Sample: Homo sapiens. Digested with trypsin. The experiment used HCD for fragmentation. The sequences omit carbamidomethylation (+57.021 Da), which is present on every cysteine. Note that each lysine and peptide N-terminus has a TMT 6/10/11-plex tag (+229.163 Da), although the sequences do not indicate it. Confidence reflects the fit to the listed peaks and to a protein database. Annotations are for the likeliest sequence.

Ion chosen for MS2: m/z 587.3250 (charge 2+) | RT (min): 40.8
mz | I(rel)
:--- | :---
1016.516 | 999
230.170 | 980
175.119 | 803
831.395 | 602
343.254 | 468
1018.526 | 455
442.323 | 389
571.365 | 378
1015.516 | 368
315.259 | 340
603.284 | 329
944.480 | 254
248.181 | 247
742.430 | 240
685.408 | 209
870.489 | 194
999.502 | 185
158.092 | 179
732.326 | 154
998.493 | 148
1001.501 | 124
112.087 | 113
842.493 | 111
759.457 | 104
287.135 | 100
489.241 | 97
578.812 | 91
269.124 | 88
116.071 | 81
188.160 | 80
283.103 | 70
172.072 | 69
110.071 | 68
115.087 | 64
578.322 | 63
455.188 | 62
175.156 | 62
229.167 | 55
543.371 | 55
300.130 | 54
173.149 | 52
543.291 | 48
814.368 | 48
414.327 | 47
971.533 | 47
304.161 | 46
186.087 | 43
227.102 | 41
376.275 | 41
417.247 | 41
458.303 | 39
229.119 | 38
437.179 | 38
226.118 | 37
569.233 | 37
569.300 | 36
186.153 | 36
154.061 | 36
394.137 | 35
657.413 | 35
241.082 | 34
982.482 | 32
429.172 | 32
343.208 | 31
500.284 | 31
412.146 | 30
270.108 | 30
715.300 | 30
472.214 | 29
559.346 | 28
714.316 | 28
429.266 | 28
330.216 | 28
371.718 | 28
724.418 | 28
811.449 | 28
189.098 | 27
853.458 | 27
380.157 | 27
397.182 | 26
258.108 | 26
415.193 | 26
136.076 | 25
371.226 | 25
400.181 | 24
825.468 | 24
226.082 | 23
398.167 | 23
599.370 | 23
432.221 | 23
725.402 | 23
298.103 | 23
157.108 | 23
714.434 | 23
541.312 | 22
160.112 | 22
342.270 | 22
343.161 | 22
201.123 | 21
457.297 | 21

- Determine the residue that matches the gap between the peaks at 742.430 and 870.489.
  Observed 128.059, residue mass 128.059, matched to glutamine (Q).

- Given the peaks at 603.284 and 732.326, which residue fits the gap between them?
  The peaks are 129.042 apart, matching glutamate (E) with residue mass 129.043.

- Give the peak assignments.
  y1 +R 175.12; y2 +E 304.16; y3 +Q 432.22; y4 +G 489.24; y5 +N 603.28; y6 +E 732.33; y7 +V 831.40; b1 +I 343.25; b2 +V 442.32; b3 +E 571.37; b4 +N 685.41; b5 +G 742.43; b6 +Q 870.49; y1-H2O 157.11; y1-NH3 158.09; y2-NH3 287.14; y3-NH3 415.19; y4-NH3 472.21; y6-H2O 714.32; y6-NH3 715.30; y7-NH3 814.37; b5-H2O 724.42; b5-NH3 725.40; b6-NH3 853.46; a1 315.26; a2 414.33; a3 543.37; a4 657.41; a5 714.43; a6 842.49; prec-H2O(2+) 578.32; prec-NH3(2+) 578.81; int NG 172.07; int GQ 186.09; int VE-CO 201.12; int VE 229.12; int QE 258.11; int NGQ 300.13; int VEN 343.16; int VENG 400.18; int ENGQ 429.17; R-NH3 immonium 112.09; intact tag 230.17

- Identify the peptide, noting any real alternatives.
  IVENGQER 0.99

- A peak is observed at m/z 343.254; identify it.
  At m/z 343.254: b1, corresponding to the first residue (I), charge 1+.

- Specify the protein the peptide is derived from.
  DnaJ homolog subfamily B member 6 (DNAJB6, O75190), residues 208 to 215; the same sequence is also encoded elsewhere (other genes: 1).

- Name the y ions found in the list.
  y1, y2, y3, y4, y5, y6 and y7.

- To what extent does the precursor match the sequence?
  By calculation the m/z is 587.3249, which means an error of +0.2 ppm.